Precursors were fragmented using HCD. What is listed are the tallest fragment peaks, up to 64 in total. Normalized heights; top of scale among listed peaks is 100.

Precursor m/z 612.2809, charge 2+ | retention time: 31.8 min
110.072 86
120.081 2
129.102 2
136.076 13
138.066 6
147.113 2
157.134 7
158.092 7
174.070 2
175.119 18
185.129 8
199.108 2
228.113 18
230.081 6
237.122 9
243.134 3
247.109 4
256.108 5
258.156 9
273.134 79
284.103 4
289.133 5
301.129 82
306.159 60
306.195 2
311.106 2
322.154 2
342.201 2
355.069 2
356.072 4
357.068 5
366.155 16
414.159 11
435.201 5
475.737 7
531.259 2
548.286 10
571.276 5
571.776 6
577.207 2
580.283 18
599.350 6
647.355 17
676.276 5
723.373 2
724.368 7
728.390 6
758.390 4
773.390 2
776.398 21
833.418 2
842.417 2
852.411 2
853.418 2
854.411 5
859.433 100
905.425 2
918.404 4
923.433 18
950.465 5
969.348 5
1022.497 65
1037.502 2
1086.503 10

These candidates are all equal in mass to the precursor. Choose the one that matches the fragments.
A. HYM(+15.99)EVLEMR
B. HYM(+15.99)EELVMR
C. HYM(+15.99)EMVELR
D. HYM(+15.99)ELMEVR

HYM(+15.99)EVLEMR, listed as A. Per candidate, the matched b and y ions number 12 for A, 9 for B, 7 for C and 7 for D.

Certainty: 0.99
Explained peaks:
110.072	imm(H)
136.076	imm(Y)
158.092	y1-17
175.119	y1
243.134	int LE
273.134	a2
289.133	y2-17
301.129	b2
306.159	y2
311.106	int YM(+15.99)
342.201	int EVL
435.201	y3
531.259	y4-17
548.286	y4
577.207	b4
580.283	parent-64(2+)
647.355	y5
676.276	b5
758.390	y6-18
776.398	y6
859.433	y7-64
905.425	y7-18
918.404	b7
923.433	y7
1022.497	y8-64
1086.503	y8